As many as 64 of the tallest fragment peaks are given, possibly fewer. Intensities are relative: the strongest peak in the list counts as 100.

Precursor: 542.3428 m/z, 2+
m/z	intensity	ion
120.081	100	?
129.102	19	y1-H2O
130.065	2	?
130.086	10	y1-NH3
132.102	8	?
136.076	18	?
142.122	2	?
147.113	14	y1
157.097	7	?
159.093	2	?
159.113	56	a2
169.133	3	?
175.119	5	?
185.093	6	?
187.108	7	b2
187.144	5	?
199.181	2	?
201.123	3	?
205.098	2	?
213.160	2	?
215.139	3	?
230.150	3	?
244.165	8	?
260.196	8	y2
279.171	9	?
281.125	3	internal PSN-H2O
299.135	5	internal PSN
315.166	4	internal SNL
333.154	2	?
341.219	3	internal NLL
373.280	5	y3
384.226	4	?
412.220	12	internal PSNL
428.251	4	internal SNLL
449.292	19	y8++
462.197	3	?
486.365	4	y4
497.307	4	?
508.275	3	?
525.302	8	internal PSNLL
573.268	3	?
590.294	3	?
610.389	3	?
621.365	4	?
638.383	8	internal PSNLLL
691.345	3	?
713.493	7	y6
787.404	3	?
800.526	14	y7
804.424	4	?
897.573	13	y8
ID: SVPSNLLLLK
Probability correct: 99%
PTMs: none
Molecular formula: C50H90N12O14
Calculated monoisotopic mass: 1082.6699 Da
Mass error: +1.0 ppm
Cleavages seen: 7 of 9
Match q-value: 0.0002
Measured neutral mass: 1082.671 Da
Order not fixed by the main ion series: S1-V2, N5-L6

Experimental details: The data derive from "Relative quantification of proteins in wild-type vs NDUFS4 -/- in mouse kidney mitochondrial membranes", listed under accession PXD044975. The specimen is from Mus musculus. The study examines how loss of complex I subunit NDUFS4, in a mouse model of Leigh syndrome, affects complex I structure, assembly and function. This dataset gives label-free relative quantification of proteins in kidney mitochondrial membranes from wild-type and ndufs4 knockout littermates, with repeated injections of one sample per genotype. Proteolysis: trypsin. Acquired on Q Exactive HF with HCD.